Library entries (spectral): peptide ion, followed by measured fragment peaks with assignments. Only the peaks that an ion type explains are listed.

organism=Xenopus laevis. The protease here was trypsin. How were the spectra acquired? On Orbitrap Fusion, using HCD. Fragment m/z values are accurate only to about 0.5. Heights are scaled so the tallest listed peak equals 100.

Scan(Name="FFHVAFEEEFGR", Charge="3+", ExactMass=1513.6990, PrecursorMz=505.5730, peakList={
    120.2: (66, "Imm-F"),
    158.1: (13, "y1-NH3"),
    175.1: (37, "y1"),
    215.2: (21, "y2-NH3"),
    232.2: (72, "y2"),
    379.2: (100, "y3"),
    380.2: (19, "y3 iso1"),
    414.1: (11, "b3-H2O"),
    432.2: (76, "b3"),
    433.2: (21, "b3 iso1"),
    490.2: (28, "y4-H2O"),
    491.2: (11, "y4-H2O iso1"),
    503.2: (15, "a4"),
    508.3: (79, "y4"),
    509.2: (18, "y4 iso1"),
    531.2: (38, "b4"),
    602.2: (60, "b5"),
    603.3: (25, "b5 iso1"),
    619.2: (22, "y5-H2O"),
    637.2: (75, "y5"),
    638.3: (26, "y5 iso1"),
    731.3: (17, "b6-H2O"),
    748.3: (24, "y6-H2O"),
    749.3: (33, "b6"),
    750.3: (21, "b6 iso1"),
    766.3: (20, "y6"),
    860.3: (5, "b7-H2O"),
    878.3: (16, "b7"),
    879.4: (7, "b7 iso1"),
    913.4: (2, "y7"),
    966.5: (2, "y8-H2O"),
    984.4: (3, "y8"),
    1007.4: (6, "b8"),
    1008.5: (3, "b8 iso1"),
    1083.5: (2, "y9"),
    1136.4: (4, "b9")
})
Estimated confidence: 0.99

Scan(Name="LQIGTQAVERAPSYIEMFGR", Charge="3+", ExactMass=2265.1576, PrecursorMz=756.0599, peakList={
    136.1: (8, "Imm-Y"),
    225.1: (9, "b2-NH3"),
    242.1: (34, "b2"),
    355.2: (3, "b3"),
    510.2: (4, "y4"),
    622.2: (3, "y5-NH3"),
    639.4: (3, "y5"),
    663.9: (8, "y11^2"),
    712.4: (7, "b7"),
    728.4: (5, "y12^2"),
    804.5: (3, "y14-H2O^2"),
    813.5: (18, "y14^2"),
    877.4: (11, "y15^2"),
    928.0: (14, "y16^2"),
    956.6: (82, "y17^2"),
    1013.2: (100, "y18^2"),
    1099.3: (6, "y9"),
    1100.4: (3, "y9 iso1"),
    1170.4: (4, "y10"),
    1171.3: (2, "y10 iso1")
})
Estimated confidence: 0.99

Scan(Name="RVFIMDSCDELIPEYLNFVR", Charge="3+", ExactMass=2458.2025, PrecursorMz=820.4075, peakList={
    136.1: (7, "Imm-Y"),
    175.1: (5, "y1"),
    421.2: (5, "y3"),
    516.3: (7, "b4"),
    519.4: (35, "y8^2"),
    535.3: (6, "y4"),
    647.3: (6, "b5"),
    648.4: (6, "y5"),
    762.4: (9, "b6"),
    811.4: (21, "y6"),
    812.3: (13, "y6 iso1"),
    940.5: (7, "y7"),
    1037.5: (100, "y8"),
    1067.5: (17, "b9"),
    1068.5: (10, "b9 iso1"),
    1150.6: (6, "y9"),
    1151.5: (4, "y9 iso1"),
    1196.4: (44, "b10"),
    1197.5: (38, "b10 iso1"),
    1309.5: (25, "b11"),
    1422.6: (15, "b12"),
    1423.7: (14, "b12 iso1")
})
Estimated confidence: 0.99